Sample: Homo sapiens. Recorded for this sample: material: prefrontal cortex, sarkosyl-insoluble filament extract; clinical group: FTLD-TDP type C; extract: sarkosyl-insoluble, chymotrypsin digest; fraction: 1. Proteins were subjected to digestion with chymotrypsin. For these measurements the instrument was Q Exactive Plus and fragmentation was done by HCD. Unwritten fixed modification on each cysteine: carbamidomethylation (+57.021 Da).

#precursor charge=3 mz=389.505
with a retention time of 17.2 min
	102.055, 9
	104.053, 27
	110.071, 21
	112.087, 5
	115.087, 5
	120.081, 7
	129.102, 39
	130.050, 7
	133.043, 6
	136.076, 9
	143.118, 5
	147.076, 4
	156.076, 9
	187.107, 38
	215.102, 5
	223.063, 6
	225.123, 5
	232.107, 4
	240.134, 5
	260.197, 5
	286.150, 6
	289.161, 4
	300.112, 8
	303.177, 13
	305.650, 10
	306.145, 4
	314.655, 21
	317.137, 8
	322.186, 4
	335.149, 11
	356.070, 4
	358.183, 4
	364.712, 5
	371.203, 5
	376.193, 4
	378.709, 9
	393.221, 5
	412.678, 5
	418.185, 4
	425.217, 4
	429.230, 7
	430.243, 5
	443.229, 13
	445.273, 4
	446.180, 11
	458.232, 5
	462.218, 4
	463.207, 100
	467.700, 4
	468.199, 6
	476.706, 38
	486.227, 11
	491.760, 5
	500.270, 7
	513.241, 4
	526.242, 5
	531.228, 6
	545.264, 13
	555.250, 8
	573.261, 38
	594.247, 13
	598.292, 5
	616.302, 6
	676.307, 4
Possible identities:
#1 DVRDSMCRQ (99%)
Elemental formula: C43H75N17O17S2 | Share of listed intensity explained: 56% | Cleavages seen: 8 of 8 | Source protein: Guanine nucleotide-binding protein G(I)/G(S)/G(T) subunit beta-2 (GNB2, P62879) | Protein positions: 212-220 | Organism: Homo sapiens | Termini: one end was not made by the enzyme | Residues whose order the peaks leave open: none
Peak annotations: 147.076 y1 | 303.177 y2 | 463.207 y3 | 232.107 y3²⁺ | 594.247 y4 | 476.706 y7²⁺ | 526.242 y8²⁺ | 215.102 b2 | 371.203 b3 | 486.227 b4 | 573.261 b5 | 130.050 y1-NH3 | 286.150 y2-NH3 | 446.180 y3-NH3 | 467.700 y7-H2O²⁺ | 468.199 y7-NH3²⁺ | 555.250 b5-H2O | 187.107 a2 | 458.232 a4 | 545.264 a5 | 317.137 CR internal | 104.053 imm M | 112.087 imm R-NH3 | 133.043 imm C(cam)